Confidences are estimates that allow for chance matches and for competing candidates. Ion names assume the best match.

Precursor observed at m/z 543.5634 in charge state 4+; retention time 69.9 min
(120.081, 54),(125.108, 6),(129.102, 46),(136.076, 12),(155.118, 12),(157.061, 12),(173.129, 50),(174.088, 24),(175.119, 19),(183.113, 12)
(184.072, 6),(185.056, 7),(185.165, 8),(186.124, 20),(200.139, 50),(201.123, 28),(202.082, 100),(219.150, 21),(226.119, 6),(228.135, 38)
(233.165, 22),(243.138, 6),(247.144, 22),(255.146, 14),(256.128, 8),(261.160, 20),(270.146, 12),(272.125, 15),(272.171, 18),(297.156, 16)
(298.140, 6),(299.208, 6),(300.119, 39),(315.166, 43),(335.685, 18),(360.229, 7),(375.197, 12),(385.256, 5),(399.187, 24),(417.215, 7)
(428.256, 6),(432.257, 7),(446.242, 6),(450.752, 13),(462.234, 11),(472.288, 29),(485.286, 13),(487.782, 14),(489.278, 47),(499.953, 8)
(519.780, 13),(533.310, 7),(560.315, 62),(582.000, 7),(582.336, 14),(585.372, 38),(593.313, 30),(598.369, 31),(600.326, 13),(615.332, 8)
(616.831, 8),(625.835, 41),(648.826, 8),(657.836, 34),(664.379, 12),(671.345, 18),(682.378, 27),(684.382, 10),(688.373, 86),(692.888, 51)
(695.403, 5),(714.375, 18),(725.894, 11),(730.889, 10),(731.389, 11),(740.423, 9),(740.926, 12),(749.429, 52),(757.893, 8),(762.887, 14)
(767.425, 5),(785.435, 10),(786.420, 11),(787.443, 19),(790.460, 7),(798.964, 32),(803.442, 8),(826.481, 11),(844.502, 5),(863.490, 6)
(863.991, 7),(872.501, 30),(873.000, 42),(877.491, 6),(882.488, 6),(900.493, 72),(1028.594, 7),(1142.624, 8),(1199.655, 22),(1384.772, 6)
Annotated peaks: 175.119 is y1 +R, 272.171 is y2 +P, 385.256 is y3 +L, 472.288 is y4 +S, 585.372 is y5 +I, 803.442 is y6 +W(+31.99), 900.493 is y7 +P, 450.752 is y7 2+, 1028.594 is y8 +K, 1142.624 is y9 +N, 1199.655 is y10 +G, 600.326 is y10 2+, 664.379 is y11 2+ +K, 1384.772 is y12 +G, 692.888 is y12 2+, 749.429 is y13 2+ +I, 499.953 is y13 3+, 798.964 is y14 2+ +V, 872.501 is y15 2+ +F, 582.000 is y15 3+, 201.123 is b2 +LS, 315.166 is b3 +N, 428.256 is b4 +I, 844.502 is b8, 255.146 is y2-NH3, 228.135 is y4-NH3 2+, 785.435 is y6-H2O, 786.420 is y6-NH3, 882.488 is y7-H2O, 684.382 is y12-NH3 2+, 740.423 is y13-H2O 2+, 740.926 is y13-NH3 2+, 790.460 is y14-NH3 2+, 863.490 is y15-H2O 2+, 863.991 is y15-NH3 2+, 183.113 is b2-H2O, 297.156 is b3-H2O, 298.140 is b3-NH3, 826.481 is b8-H2O, 173.129 is a2, 174.088 is SN-CO internal, 184.072 is SN-H2O internal, 186.124 is GK internal, 202.082 is SN internal, 219.150 is FV-CO internal, 233.165 is IF-CO internal, 247.144 is FV internal, 261.160 is IF internal, 299.208 is IGK internal, 360.229 is IFV internal, 462.234 is SNIF internal, 120.081 is imm. F, 582.336 is y15 3+ 13C, 873.000 is y15 2+ 13C
Suggested sequence: LSNIFVIGKGNKPW(+31.99)ISLPR (fairly high)
Modifications: dioxidation on W14
Monoisotopic mass: 2170.2263 Da
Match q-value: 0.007
Taxon: Homo sapiens
Residues whose order the peaks leave open: L1-S2

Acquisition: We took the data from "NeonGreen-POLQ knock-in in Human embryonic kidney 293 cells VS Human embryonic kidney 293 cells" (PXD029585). The sample under study is from Homo sapiens. Recorded for this sample: strain: HEK-293T; material: nuclear extract; extract: mNeonGreen-Trap immunoprecipitation. Cleavage enzyme: trypsin. Peptides were fragmented with HCD and the spectra were recorded on Orbitrap Exploris 480.